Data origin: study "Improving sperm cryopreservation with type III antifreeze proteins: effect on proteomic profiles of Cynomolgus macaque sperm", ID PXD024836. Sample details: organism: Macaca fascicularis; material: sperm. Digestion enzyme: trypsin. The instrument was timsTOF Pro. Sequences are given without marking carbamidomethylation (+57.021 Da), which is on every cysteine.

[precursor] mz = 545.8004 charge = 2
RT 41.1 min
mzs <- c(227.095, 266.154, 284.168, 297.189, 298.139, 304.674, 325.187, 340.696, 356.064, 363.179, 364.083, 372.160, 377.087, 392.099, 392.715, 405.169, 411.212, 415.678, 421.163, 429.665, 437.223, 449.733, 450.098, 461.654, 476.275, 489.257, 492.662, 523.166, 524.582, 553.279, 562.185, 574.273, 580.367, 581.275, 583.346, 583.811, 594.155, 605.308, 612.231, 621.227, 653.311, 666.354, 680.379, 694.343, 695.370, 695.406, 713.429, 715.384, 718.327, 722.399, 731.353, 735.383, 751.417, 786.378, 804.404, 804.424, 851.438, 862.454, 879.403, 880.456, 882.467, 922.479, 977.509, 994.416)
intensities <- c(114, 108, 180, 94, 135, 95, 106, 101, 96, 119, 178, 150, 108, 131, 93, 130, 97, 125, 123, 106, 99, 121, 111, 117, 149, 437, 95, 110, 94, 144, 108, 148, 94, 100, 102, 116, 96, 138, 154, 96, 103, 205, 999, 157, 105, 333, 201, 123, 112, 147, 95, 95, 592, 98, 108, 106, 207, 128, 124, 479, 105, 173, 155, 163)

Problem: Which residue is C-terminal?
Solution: Lysine (K)

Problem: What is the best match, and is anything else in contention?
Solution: LPEAPWIHK
Confidence in the match: 99%

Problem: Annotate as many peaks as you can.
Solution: y(2) at 284.168 | internal-PEA at 298.139 | y(5)^2 at 340.696 | internal-WIH at 437.223 | y(8)^2 at 489.257 | a(6) at 666.354 | y(5) at 680.379 | b(6) at 694.343 | y(6) at 751.417 | y(7)-H2O at 862.454 | y(7) at 880.456 | y(8) at 977.509

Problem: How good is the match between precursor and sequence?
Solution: The mass error is -10.0 ppm, as the calculated m/z is 545.8058.

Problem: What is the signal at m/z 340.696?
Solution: m/z 340.696 is identified as y(5)^2, representing the last 5 residues (PWIHK), charge 2+.